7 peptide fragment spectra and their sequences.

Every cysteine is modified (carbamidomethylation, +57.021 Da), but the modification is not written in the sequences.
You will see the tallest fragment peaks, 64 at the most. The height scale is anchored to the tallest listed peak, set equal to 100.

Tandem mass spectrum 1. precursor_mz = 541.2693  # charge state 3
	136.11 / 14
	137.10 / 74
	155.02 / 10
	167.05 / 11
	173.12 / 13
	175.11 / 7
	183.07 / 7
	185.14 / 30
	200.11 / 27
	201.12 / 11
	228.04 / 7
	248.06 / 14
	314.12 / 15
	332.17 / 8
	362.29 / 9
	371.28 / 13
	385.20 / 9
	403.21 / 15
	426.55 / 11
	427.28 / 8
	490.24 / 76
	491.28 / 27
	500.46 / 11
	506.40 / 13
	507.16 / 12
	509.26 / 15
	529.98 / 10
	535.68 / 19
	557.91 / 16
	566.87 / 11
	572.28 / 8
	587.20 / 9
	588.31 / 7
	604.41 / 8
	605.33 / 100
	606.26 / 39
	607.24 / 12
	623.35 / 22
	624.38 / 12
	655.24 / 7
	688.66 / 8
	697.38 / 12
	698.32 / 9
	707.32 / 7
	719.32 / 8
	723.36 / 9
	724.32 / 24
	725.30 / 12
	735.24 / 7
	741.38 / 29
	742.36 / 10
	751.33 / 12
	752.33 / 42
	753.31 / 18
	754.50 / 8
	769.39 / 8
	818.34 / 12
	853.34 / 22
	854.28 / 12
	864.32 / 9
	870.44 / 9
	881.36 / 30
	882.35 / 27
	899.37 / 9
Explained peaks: 185.14: y1; 332.17: y2; 403.21: y3; 490.24: y4; 605.33: y5; 741.38: y6; 371.28: y6^2+; 870.44: y7; 228.04: b2; 623.35: b5; 752.33: b6; 881.36: b7; 566.87: b9^2+; 719.32: b12^2+; 314.12: y2-18; 385.20: y3-18; 735.24: b6-17; 200.11: a2; 500.46: y8^2+ or b8-18^2+; 509.26: b4 or b8^2+; 606.26: y5 isotope; 742.36: y6 isotope; 753.31: b6 isotope
Peptide: NIR(+10.01)DNEEK(+8.01)DSAFR(+10.01)
Confidence in the match: 99%
Lower-ranked matches: -
PTMs: a heavy SILAC label on R3, a heavy SILAC label on K8 and a heavy SILAC label on R13; Explained intensity: 50%; Observed mass: 1620.786 Da; Residues whose order the peaks leave open: N1-I2, R3-N5

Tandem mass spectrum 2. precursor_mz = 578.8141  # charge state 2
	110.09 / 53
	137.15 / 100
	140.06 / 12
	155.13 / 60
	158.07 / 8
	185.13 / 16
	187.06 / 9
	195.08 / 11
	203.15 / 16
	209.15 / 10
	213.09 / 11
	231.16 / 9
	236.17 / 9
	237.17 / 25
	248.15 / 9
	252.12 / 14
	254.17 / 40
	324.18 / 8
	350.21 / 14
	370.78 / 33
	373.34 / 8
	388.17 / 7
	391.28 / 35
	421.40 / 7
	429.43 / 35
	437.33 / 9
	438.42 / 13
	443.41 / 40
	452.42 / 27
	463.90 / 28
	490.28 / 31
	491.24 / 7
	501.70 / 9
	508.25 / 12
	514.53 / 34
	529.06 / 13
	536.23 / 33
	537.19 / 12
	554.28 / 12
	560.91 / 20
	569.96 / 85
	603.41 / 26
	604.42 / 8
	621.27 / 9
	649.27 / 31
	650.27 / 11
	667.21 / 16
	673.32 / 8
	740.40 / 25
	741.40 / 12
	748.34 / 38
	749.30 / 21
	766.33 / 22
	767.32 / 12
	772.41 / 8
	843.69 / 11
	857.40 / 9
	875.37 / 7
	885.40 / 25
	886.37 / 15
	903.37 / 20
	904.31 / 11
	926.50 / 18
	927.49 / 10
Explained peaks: 155.13: y1; 254.17: y2; 391.28: y3; 490.28: y4; 603.41: y5; 740.40: y6; 370.78: y6^2+; 926.50: y8; 463.90: y8^2+; 514.53: y9^2+; 231.16: b2; 554.28: b5; 667.21: b6; 766.33: b7; 903.37: b8; 137.15: y1-18; 236.17: y2-18; 237.17: y2-17; 213.09: b2-18; 536.23: b5-18; 649.27: b6-18; 748.34: b7-18; 885.40: b8-18; 203.15: a2; 875.37: a8; 569.96: prec-18^2+; 110.09: H immonium; 491.24: y4 isotope; 537.19: b5-18 isotope; 604.42: y5 isotope; 650.27: b6-18 isotope; 741.40: y6 isotope; 749.30: b7-18 isotope; 767.32: b7 isotope; 886.37: b8-18 isotope; 904.31: b8 isotope; 927.49: y8 isotope
Peptide: ETGEHLVHVK(+8.01)
Confidence in the match: 99%
Lower-ranked matches: -
PTMs: a heavy SILAC label on K10; Explained intensity: 73%; Source protein: Filamin-A (FLNA, P21333); Organism: Homo sapiens; Observed mass: 1155.614 Da; Residues whose order the peaks leave open: G3-E4

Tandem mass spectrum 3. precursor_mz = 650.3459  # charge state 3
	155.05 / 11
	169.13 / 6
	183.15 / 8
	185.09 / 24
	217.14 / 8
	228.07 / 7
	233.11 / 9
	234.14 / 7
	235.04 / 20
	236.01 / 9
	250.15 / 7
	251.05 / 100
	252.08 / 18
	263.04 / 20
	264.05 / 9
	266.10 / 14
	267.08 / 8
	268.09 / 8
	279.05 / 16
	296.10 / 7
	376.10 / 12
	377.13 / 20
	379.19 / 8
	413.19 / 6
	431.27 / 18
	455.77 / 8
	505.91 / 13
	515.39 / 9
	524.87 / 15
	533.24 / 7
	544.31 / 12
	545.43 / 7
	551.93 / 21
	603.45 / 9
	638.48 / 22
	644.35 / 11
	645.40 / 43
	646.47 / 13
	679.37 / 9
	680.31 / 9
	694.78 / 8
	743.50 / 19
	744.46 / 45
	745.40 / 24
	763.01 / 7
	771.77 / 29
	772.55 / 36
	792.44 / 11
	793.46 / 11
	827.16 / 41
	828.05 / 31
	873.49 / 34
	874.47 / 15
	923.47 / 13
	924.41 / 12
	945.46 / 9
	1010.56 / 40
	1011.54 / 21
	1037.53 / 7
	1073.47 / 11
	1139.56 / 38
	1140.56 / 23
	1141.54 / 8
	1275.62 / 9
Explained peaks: 185.09: y1; 431.27: y3; 544.31: y4; 645.40: y5; 744.46: y6; 873.49: y7; 1010.56: y8; 505.91: y8^2+; 1139.56: y9; 1275.62: y10; 638.48: y10^2+; 743.50: y12^2+; 771.77: y13^2+; 279.05: b2; 603.45: b10^2+; 266.10: y2-18; 413.19: y3-18; 763.01: y13-18^2+; 827.16: y14-18^2+; 792.44: b7-18; 251.05: a2; 379.19: a3; 533.24: a5; 646.47: y5 isotope; 745.40: y6 isotope; 874.47: y7 isotope; 1011.54: y8 isotope; 1140.56: y9 isotope
Peptide: DYQGPLK(+8.01)EHEVTIFVR(+10.01)
Confidence in the match: 99%
Lower-ranked matches: -
PTMs: a heavy SILAC label on K7 and a heavy SILAC label on R16; Explained intensity: 61%; Source protein: ATP-citrate synthase (ACLY, P53396); Organism: Homo sapiens; Observed mass: 1948.016 Da; Residues whose order the peaks leave open: D1-Y2, P5-L6, F14-V15

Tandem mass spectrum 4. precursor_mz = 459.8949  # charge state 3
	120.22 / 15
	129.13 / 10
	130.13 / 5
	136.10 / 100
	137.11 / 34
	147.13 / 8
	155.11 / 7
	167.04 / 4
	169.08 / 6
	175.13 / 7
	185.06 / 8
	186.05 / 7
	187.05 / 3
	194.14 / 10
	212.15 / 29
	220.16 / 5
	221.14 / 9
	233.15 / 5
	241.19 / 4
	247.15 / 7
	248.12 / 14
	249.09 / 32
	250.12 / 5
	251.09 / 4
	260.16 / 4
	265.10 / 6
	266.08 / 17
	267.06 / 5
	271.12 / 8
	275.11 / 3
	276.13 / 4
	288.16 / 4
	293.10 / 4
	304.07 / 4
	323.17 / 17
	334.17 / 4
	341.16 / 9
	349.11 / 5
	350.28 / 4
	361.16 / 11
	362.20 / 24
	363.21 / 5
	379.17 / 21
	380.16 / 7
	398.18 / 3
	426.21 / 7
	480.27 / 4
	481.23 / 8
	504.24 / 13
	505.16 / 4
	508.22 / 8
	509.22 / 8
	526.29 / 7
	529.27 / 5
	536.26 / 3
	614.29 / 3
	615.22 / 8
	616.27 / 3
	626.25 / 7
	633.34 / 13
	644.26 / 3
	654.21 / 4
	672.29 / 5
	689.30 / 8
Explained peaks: 155.11: y1; 212.15: y2; 341.16: y3; 504.24: y4; 266.08: b2; 379.17: b3; 526.29: b4; 194.14: y2-18; 323.17: y3-18; 615.22: y5-17; 248.12: b2-18; 249.09: b2-17; 361.16: b3-18; 362.20: b3-17; 508.22: b4-18; 509.22: b4-17; 136.10: Y immonium; 363.21: b3-17 isotope; 380.16: b3 isotope; 505.16: y4 isotope
Peptide: QHLFYGQYEGK(+8.01)
Confidence in the match: 99%
Lower-ranked matches: -
PTMs: a heavy SILAC label on K11; Explained intensity: 56%; Source protein: Importin-9 (IPO9, Q96P70); Organism: Homo sapiens; Observed mass: 1376.663 Da; Residues whose order the peaks leave open: Q1-H2, Y5-Q7

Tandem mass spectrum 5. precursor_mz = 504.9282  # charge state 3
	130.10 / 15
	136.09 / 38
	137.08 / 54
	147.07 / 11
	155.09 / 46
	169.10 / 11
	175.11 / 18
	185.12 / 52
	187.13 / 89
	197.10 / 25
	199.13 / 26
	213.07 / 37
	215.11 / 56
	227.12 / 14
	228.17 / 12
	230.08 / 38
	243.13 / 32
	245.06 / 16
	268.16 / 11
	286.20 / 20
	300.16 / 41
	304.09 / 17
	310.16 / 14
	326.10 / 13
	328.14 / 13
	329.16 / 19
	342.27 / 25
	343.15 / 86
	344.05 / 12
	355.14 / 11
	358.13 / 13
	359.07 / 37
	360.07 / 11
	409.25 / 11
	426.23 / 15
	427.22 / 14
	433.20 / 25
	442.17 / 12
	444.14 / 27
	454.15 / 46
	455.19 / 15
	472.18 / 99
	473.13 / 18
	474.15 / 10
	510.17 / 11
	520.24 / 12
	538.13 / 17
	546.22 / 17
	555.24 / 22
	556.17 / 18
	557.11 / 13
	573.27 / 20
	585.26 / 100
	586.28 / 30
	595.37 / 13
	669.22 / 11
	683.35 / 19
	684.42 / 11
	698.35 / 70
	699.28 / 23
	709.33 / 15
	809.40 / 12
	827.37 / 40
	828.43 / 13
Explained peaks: 155.09: y1; 286.20: y2; 343.15: y3; 472.18: y4; 585.26: y5; 698.35: y6; 827.37: y7; 215.11: b2; 329.16: b3; 444.14: b4; 573.27: b5; 137.08: y1-18; 268.16: y2-18; 326.10: y3-17; 197.10: b2-18; 555.24: b5-18; 187.13: a2; 473.13: y4 isotope; 586.28: y5 isotope; 699.28: y6 isotope; 828.43: y7 isotope
Peptide: TLNDELEIIEGMK(+8.01)
Confidence in the match: 99%
Lower-ranked matches: -
PTMs: a heavy SILAC label on K13; Explained intensity: 51%; Source protein: 60 kDa heat shock protein, mitochondrial (HSPD1, P10809); Organism: Homo sapiens; Observed mass: 1511.763 Da; Residues whose order the peaks leave open: T1-L2

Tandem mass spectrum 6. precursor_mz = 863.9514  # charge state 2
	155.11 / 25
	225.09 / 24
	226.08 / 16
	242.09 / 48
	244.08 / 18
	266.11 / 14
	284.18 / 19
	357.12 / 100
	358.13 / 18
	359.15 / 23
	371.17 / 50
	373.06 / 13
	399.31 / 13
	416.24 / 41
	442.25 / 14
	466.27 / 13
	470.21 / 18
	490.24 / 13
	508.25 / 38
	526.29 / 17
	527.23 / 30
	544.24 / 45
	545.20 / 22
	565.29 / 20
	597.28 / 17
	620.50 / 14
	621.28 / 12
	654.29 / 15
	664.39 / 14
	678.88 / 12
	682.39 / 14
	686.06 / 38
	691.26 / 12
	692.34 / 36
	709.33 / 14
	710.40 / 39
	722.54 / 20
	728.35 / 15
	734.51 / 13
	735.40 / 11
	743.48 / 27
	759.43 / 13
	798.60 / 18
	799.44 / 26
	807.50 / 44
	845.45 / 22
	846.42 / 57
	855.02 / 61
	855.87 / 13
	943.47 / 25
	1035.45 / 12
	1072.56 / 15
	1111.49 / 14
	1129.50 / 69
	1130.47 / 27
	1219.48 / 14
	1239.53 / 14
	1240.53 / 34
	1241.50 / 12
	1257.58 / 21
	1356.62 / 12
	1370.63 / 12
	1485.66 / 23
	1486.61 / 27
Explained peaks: 155.11: y1; 284.18: y2; 371.17: y3; 508.25: y4; 621.28: y5; 692.34: y6; 943.47: y8; 1072.56: y9; 1129.50: y10; 565.29: y10^2+; 1257.58: y11; 1370.63: y12; 686.06: y12^2+; 1485.66: y13; 743.48: y13^2+; 242.09: b2; 357.12: b3; 470.21: b4; 1035.45: b9; 1219.48: b11; 1356.62: b12; 678.88: b12^2+; 722.54: b13^2+; 266.11: y2-18; 490.24: y4-18; 1111.49: y10-18; 1240.53: y11-17; 734.51: y13-18^2+; 225.09: b2-17; 442.25: a4; 807.50: y7 or y14^2+; 855.02: prec-18^2+; 358.13: b3 isotope; 1130.47: y10 isotope; 1241.50: y11-17 isotope; 1486.61: y13 isotope
Peptide: LQDLQGEK(+8.01)DALHSEK(+8.01)
Confidence in the match: 99%
Lower-ranked matches: -
PTMs: a heavy SILAC label on K8 and a heavy SILAC label on K15; Explained intensity: 63%; Source protein: Protein diaphanous homolog 1 (DIAPH1, O60610); Organism: Homo sapiens; Observed mass: 1725.888 Da; Residues whose order the peaks leave open: L1-Q2, K8-D9

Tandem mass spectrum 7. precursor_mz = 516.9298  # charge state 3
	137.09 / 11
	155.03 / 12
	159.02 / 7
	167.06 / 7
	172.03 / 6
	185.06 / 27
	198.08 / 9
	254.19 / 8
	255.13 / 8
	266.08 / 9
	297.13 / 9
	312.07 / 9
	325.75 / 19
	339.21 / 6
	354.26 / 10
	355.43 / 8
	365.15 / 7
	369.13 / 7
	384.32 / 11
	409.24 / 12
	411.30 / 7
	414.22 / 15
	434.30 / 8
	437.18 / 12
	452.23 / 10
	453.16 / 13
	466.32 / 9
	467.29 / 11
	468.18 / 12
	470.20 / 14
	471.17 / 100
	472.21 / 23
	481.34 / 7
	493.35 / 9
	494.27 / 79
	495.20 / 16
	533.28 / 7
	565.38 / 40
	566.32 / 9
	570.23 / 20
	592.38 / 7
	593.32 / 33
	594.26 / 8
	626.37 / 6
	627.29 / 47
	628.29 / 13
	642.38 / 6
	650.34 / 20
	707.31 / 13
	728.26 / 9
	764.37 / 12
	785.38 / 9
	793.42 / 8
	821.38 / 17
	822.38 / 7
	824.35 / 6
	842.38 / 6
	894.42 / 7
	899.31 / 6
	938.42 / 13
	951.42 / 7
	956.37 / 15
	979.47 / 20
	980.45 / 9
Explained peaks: 185.06: y1; 414.22: y4; 471.17: y5; 570.23: y6; 627.29: y7; 728.26: y8; 785.38: y9; 842.38: y10; 899.31: y11; 956.37: y12; 437.18: b5; 494.27: b6; 593.32: b7; 297.13: b7^2+; 650.34: b8; 325.75: b8^2+; 707.31: b9; 354.26: b9^2+; 764.37: b10; 821.38: b11; 411.30: b11^2+; 979.47: b13; 167.06: y1-18; 339.21: y3-18; 384.32: y9-18^2+; 824.35: y10-18; 938.42: y12-18; 481.34: b13-18^2+; 409.24: a5; 472.21: y5 isotope; 495.20: b6 isotope; 594.26: b7 isotope; 628.29: y7 isotope; 822.38: b11 isotope; 980.45: b13 isotope
Peptide: R(+10.01)GGGVGVGGGGTGVGGGDR(+10.01)
Confidence in the match: 99%
Lower-ranked matches: -
PTMs: a heavy SILAC label on R1 and a heavy SILAC label on R19; Explained intensity: 69%; Source protein: OTU domain-containing protein 5 (OTUD5, Q96G74); Organism: Homo sapiens; Observed mass: 1547.768 Da; Residues whose order the peaks leave open: R1-V5, G16-D18

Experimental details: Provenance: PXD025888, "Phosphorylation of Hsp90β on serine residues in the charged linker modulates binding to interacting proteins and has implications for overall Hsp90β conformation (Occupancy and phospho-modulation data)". The sample was taken from Homo sapiens. Run on Orbitrap Fusion. Fragment tolerance: 0.5 m/z.